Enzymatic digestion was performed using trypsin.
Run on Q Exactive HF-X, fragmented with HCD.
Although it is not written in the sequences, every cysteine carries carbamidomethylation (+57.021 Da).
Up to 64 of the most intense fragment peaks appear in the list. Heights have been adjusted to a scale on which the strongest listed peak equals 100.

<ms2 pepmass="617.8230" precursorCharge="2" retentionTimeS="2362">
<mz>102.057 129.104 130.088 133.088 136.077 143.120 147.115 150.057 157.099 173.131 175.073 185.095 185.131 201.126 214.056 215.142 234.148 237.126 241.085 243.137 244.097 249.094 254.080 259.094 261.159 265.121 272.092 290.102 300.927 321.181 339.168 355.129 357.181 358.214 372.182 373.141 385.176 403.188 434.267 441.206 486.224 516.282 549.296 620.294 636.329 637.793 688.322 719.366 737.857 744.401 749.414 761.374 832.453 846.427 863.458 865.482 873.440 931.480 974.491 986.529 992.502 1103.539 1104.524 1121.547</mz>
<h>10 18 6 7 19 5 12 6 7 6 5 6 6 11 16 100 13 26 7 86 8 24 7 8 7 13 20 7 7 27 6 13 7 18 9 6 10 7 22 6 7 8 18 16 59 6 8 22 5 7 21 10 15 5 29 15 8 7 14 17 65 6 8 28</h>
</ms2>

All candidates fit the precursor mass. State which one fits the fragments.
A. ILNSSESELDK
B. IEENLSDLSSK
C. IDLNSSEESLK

Choice B, IEENLSDLSSK.

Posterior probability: 0.99
Peak labels: 147.12 = y1+; 234.15 = y2+; 321.18 = y3+; 434.27 = y4+; 549.30 = y5+; 636.33 = y6+; 749.41 = y7+; 863.46 = y8+; 992.50 = y9+; 1121.55 = y10+; 243.14 = b2+; 372.18 = b3+; 486.22 = b4+; 129.10 = y1-H2O+; 130.09 = y1-NH3+; 846.43 = y8-NH3+; 974.49 = y9-H2O+; 1103.54 = y10-H2O+; 1104.52 = y10-NH3+; 215.14 = a2+; 173.13 = LS-CO internal; 175.07 = SS internal; 201.13 = LS internal; 241.09 = EE-H2O internal; 244.10 = EN internal; 259.09 = EE internal; 339.17 = ENL-H2O internal; 355.13 = EEN-H2O internal; 357.18 = ENL internal; 373.14 = EEN internal; 403.19 = SDLS internal; 102.06 = immonium E
Likely interfering peptide: TM(ox)IELDGTPNK, 2+, precursor 617.81. Ions: 249.09 = b2+; 261.16 = y2+; 358.21 = y3+; 516.28 = y5+; 744.40 = y7+; 873.44 = y8+; 986.53 = y9+